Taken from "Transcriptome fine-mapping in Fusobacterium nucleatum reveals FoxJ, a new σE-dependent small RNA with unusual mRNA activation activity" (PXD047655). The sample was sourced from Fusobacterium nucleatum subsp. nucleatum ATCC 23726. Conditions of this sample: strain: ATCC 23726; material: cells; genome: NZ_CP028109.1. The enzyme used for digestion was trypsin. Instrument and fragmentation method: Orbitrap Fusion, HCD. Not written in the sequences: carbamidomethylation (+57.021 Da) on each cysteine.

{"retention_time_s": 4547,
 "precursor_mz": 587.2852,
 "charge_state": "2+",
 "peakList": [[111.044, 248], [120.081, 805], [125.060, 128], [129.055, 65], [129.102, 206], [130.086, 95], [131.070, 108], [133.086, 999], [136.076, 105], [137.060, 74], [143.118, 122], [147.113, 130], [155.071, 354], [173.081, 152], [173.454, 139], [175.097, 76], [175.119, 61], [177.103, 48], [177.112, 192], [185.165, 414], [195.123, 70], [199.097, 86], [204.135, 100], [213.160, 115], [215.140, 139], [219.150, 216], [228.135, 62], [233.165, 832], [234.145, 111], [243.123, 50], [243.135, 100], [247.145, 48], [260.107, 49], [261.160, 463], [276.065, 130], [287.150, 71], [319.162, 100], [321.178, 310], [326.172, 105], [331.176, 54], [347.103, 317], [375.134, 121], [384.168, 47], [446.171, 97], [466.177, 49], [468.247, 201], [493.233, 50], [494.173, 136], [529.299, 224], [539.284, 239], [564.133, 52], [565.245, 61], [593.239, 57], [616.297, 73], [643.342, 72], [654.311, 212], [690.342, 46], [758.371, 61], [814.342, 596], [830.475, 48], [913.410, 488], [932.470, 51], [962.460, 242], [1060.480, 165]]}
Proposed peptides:
1) IFVCDAFSSK (prob. 0.99)
Modifications: only the fixed ones | Formula: C53H80N12O16S | Calculated mass: 1172.5536 Da | Matched intensity: 52% | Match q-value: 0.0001 | Protein's organism: Fusobacterium nucleatum | Neutral mass: 1172.556 Da | Residues the ladder does not order: none
Assigned peaks: 120.081 -> immonium F, 129.102 -> y1-H2O+, 130.086 -> y1-NH3+, 147.113 -> y1+, 219.150 -> internal-FV-CO, 233.165 -> a2+, 234.145 -> y2+, 247.145 -> internal-FV, 260.107 -> internal-VC, 261.160 -> b2+, 276.065 -> internal-CD, 321.178 -> y3+, 347.103 -> internal-CDA, 375.134 -> internal-VCD, 446.171 -> internal-VCDA, 468.247 -> y4+, 494.173 -> internal-CDAF, 539.284 -> y5+, 654.311 -> y6+, 814.342 -> y7+, 913.410 -> y8+, 1060.480 -> y9+
Likely interfering peptide: IVGFDNPIDGK (2+), giving 204.135 -> y2+, 213.160 -> b2+, 319.162 -> y3+, 529.299 -> y5+, 643.342 -> y6+, 758.371 -> y7+, 962.460 -> y9+